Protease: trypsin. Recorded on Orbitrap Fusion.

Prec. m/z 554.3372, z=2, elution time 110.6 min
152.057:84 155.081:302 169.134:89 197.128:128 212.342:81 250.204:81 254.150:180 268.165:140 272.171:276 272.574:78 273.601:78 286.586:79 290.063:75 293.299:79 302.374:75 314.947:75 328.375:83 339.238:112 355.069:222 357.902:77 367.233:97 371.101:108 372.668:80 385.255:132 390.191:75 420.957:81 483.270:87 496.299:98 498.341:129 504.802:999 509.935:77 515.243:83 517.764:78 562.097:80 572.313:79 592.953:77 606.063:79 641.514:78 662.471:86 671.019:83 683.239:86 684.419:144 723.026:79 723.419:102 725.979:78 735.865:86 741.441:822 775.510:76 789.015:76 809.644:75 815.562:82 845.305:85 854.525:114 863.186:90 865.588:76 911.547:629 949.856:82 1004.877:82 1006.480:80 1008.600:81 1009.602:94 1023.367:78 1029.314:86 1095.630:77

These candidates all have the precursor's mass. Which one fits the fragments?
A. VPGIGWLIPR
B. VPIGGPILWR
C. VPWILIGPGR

Option A. Count of matched b and y ions: 13 for A, 7 for B and 5 for C.

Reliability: very strong
Explained peaks:
ion	m/z
y9(2+)	504.802
y6	741.441
y8	911.547
internal PG	155.081
y2	272.171
b3	254.150
y5	684.419
internal PGI	268.165
y3	385.255
y4	498.341
b2	197.128
y7	854.525
a4	339.238
b7	723.419
b4	367.233
y9 isotope	1009.602
a2	169.134
y9	1008.600